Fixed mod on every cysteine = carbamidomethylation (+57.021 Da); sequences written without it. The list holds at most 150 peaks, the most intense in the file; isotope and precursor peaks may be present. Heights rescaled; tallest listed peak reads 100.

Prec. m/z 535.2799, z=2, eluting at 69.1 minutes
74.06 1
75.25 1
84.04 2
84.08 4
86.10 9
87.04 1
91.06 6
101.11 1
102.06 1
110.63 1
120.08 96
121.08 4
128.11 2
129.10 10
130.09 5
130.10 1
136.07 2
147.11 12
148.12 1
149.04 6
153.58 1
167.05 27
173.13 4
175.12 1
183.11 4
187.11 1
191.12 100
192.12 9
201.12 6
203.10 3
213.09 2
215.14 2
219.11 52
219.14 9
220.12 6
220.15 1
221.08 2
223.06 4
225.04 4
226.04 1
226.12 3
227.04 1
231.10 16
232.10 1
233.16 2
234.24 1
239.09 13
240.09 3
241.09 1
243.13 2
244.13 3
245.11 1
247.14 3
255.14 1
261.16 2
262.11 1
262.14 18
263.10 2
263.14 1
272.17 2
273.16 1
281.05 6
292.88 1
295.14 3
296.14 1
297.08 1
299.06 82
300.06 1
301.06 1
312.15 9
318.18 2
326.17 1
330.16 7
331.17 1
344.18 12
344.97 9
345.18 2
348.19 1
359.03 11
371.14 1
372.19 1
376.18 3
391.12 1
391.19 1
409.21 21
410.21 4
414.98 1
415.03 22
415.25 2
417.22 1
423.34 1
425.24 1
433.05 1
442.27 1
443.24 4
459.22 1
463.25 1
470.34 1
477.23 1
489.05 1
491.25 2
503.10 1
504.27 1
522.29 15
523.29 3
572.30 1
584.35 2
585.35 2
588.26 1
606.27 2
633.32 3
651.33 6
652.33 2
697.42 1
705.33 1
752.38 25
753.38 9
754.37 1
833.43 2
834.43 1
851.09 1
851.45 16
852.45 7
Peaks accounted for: 74.06 -> imm T, 84.04 -> imm E-H2O, 84.08 -> imm K-NH3, 86.10 -> imm L/I, 101.11 -> imm K, 102.06 -> imm E, 120.08 -> imm F, 121.08 -> imm F isotope, 129.10 -> y1-H2O, 130.09 -> y1-NH3, 130.10 -> y1-H2O isotope, 147.11 -> y1, 148.12 -> y1 isotope, 173.13 -> int. VT-CO, 183.11 -> int. VT-H2O, 191.12 -> a2, 192.12 -> a2 isotope, 201.12 -> int. VT, 203.10 -> int. TE-CO, 213.09 -> int. TE-H2O, 215.14 -> int. EL-CO, 219.11 -> b2, 220.12 -> b2 isotope, 231.10 -> int. TE, 232.10 -> int. TE isotope, 233.16 -> int. LF-CO, 243.13 -> int. EL, 244.13 -> y2-H2O, 245.11 -> y2-NH3, 247.14 -> int. FV, 261.16 -> int. LF, 262.14 -> y2, 263.10 -> int. FD, 263.14 -> y2 isotope, 312.15 -> int. VTE-H2O, 318.18 -> b3, 326.17 -> y5^2, 330.16 -> int. VTE, 331.17 -> int. VTE isotope, 344.18 -> int. TEL, 345.18 -> int. TEL isotope, 348.19 -> int. FVT, 376.18 -> int. LFD, 391.19 -> y3-H2O, 409.21 -> y3, 410.21 -> y3 isotope, 417.22 -> y7-H2O^2, 443.24 -> int. VTEL, 477.23 -> int. FVTE, 491.25 -> y8-NH3^2, 522.29 -> y4, 523.29 -> y4 isotope, 633.32 -> y5-H2O, 651.33 -> y5, 652.33 -> y5 isotope, 752.38 -> y6, 753.38 -> y6 isotope, 851.45 -> y7, 852.45 -> y7 isotope
Best hit: AFVTELFDK
Match confidence: near certain
Calculated monoisotopic mass: 1068.5492 Da; Error: -3.7 ppm; Matched intensity: 68%; Backbone bonds with an ion: 7 of 8; Source protein: Nitrogen regulatory protein P-II (glnB, A0A0K2GJU3); Location: 22-30; Organism: Nitrospira moscoviensis; Precursor neutral mass: 1068.545 Da; Order not fixed by the main ion series: A1-F2

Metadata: Origin (species): Nitrospira moscoviensis. Digestion of the proteins employed trypsin. The mass spectrometer used for acquisition was Q Exactive.